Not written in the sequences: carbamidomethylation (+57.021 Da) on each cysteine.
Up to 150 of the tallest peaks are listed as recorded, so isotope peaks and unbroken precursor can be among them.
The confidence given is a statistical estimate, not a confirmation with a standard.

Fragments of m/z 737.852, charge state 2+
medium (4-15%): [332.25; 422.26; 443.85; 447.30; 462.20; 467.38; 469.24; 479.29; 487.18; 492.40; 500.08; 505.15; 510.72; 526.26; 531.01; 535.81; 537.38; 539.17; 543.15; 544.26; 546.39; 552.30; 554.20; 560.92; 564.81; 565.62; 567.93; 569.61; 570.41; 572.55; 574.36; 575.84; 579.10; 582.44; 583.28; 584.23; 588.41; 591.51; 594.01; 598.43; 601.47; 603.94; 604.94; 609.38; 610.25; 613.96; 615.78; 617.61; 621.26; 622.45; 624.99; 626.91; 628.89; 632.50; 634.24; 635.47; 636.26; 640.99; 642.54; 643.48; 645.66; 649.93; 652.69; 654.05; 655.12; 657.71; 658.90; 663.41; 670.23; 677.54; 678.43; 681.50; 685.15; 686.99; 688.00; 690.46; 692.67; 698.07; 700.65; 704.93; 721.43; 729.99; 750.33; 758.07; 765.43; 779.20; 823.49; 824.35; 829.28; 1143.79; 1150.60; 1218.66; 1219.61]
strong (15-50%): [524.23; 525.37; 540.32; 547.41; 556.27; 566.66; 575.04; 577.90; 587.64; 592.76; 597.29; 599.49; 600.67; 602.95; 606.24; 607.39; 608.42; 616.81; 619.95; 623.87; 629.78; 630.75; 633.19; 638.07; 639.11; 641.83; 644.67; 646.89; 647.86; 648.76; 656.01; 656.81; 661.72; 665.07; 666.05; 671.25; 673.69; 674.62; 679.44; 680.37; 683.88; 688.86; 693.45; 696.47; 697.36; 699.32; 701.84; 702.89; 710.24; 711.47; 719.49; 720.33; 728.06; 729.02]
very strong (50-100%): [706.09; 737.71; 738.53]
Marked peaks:
y3	332.25
y6	679.44
y7	750.33
b4	487.18
b4-H2O	469.24
precursor-H2O^2	729.02
Peptide: KKDDTHAM(+15.99)AEANK
Confidence in the match: fairly confident, 90%
Elemental formula: C59H99N19O23S | Calculated mass: 1473.6882 Da | Matched intensity: 4% | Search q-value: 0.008 | Precursor neutral mass: 1473.689 Da | Order not shown by the fragments: K1-D4, T5-H6, M8-E10, A11-K13

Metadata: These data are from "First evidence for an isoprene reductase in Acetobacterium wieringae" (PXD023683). Sample conditions: organism: enrichment culture (Acetobacterium wieringae and Comamonas sp.); material: cells; medium: H2/bicarbonate minimal medium; treatment: isoprene; time: 10 days. Peptides were produced with trypsin as the protease. Peptides were fragmented with HCD and the spectra were recorded on Orbitrap Fusion Lumos. MS2 resolution: low (0.5 m/z tolerance).